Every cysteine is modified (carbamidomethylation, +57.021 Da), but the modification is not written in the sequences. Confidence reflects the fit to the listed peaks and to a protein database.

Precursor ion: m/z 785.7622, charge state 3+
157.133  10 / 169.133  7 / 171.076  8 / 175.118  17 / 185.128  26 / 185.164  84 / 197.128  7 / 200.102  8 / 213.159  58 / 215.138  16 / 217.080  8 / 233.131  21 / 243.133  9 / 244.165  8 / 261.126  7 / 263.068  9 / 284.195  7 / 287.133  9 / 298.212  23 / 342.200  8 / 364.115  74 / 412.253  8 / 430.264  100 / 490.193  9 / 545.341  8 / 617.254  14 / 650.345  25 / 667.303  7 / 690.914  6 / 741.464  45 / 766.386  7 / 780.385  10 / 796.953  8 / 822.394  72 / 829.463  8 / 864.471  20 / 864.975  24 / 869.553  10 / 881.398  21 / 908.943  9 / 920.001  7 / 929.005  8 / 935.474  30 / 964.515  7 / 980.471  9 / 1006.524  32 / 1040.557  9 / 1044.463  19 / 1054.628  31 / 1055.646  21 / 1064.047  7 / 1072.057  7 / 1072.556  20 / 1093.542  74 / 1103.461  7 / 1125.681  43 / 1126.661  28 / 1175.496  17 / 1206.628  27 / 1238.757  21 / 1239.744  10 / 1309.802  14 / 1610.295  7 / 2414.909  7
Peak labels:
ion	m/z
y1	175.12
a2	185.16
b2	213.16
internal SAQ	287.13
b3	342.20
y5	545.34
y14++	690.91
y7	741.46
y17++	864.47
y17++ 13C	864.98
y8	869.55
y18-NH3++	920.00
y10	1054.63
y21++	1072.06
y11	1125.68
y12	1238.76
y13	1309.80
First choice: VLESAQAEM[+15.9949]AAIAGQKPVVTVAR, probability 99%
Precursor mass error: +0.8 ppm; Share of listed intensity explained: 32%; Bonds covered: 12 of 22; Measured neutral mass: 2354.265 Da; Order not fixed by the main ion series: V1-L2, S4-Q6, A7-M9, G14-Q15, P17-V18, V19-A22

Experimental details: The digesting enzyme was trypsin. Setup: Q Exactive, HCD.